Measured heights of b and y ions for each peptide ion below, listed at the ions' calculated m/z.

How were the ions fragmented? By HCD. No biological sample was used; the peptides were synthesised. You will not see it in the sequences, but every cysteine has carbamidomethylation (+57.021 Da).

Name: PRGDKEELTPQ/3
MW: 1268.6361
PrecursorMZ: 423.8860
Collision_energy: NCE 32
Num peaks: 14
147.0764 100 y1
244.1292 89 y2
254.1611 18 b2
277.6559 5 b5++
342.1772 11 b6++
406.6985 36 b7++
426.2096 60 b4
463.2405 35 b8++
513.7643 41 b9++
554.3045 21 b5
562.2908 7 b10++
683.3471 23 b6
812.3897 35 b7
925.4738 8 b8

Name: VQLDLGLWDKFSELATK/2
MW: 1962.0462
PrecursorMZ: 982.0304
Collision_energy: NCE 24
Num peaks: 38
147.1128 11 y1
228.1343 72 b2
248.1605 61 y2
319.1976 39 y3
341.2183 16 b3
432.2816 36 y4
456.2453 55 b4
561.3243 8 y5
569.3293 25 b5
626.3508 23 b6
648.3563 19 y6
697.8694 5 y12++
739.4349 34 b7
754.4114 70 y13++
766.3932 17 b13++
795.4247 25 y7
811.9249 26 y14++
822.9352 9 b14++
858.4538 17 b15++
868.4669 100 y15++
908.9776 18 b16++
923.5197 50 y8
925.5142 19 b8
932.4962 25 y16++
1038.5466 46 y9
1040.5411 21 b9
1168.6361 5 b10
1224.6259 64 y10
1315.7045 11 b11
1337.7100 16 y11
1394.7314 64 y12
1507.8156 34 y13
1531.7792 13 b13
1622.8424 22 y14
1644.8632 17 b14
1715.9003 27 b15
1735.9265 18 y15
1816.9480 8 b16

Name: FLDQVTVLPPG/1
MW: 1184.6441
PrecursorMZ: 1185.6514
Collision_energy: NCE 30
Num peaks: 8
173.0921 24 y2
261.1598 37 b2
270.1448 100 y3
376.1867 38 b3
504.2453 48 b4
603.3137 37 b5
704.3614 23 b6
803.4298 19 b7

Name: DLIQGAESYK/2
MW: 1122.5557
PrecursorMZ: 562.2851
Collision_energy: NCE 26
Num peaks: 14
147.1128 3 y1
229.1183 76 b2
310.1761 3 y2
342.2024 25 b3
391.6876 8 y7++
397.2082 8 y3
448.2296 37 y8++
470.2609 3 b4
504.7717 1 y9++
526.2507 5 y4
597.2878 7 y5
654.3093 90 y6
782.3679 100 y7
895.4520 46 y8

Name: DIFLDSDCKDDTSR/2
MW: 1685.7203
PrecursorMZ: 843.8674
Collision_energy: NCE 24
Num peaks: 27
175.1190 4 y1
229.1183 25 b2
262.1510 3 y2
363.1987 27 y3
376.1867 70 b3
441.1927 3 y7++
478.2256 15 y4
489.2708 14 b4
542.2222 10 y9++
593.2526 12 y5
599.7357 15 y10++
604.2977 13 b5
656.2777 31 y11++
691.3297 4 b6
721.3475 8 y6
729.8119 100 y12++
786.3539 28 y13++
806.3567 4 b7
881.3782 29 y7
966.3873 3 b8
996.4051 16 y8
1083.4371 36 y9
1198.4641 52 y10
1209.5093 9 b10
1311.5481 19 y11
1324.5361 13 b11
1458.6166 9 y12

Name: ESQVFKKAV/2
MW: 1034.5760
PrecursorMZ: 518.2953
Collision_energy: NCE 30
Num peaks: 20
118.0863 20 y1
189.1234 51 y2
217.0819 19 b2
296.6945 3 y5++
317.2183 55 y3
345.1405 38 b3
346.2287 6 y6++
410.2580 32 y7++
424.2372 8 b7++
444.2089 22 b4
445.3133 41 y4
453.7740 78 y8++
459.7558 69 b8++
591.2773 8 b5
592.3817 100 y5
691.4501 55 y6
719.3723 6 b6
819.5087 14 y7
847.4672 15 b7
918.5043 11 b8

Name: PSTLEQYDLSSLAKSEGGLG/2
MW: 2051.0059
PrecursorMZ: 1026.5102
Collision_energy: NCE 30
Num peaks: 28
185.0921 40 b2
189.1234 8 y2
286.1397 100 b3
303.1663 14 y4
399.2238 49 b4
432.2089 7 y5
519.2409 21 y6
528.2664 81 b5
647.3359 97 y7
656.3250 65 b6
718.3730 77 y8
810.9094 7 b15++
819.3883 36 b7
831.4570 33 y9
875.4307 13 b16++
918.4891 50 y10
934.4153 58 b8
988.9942 7 b19++
1005.5211 66 y11
1047.4993 23 b9
1118.6052 42 y12
1134.5314 14 b10
1221.5634 9 b11
1233.6321 56 y13
1396.6954 42 y14
1405.6846 10 b13
1524.7540 26 y15
1653.7966 19 y16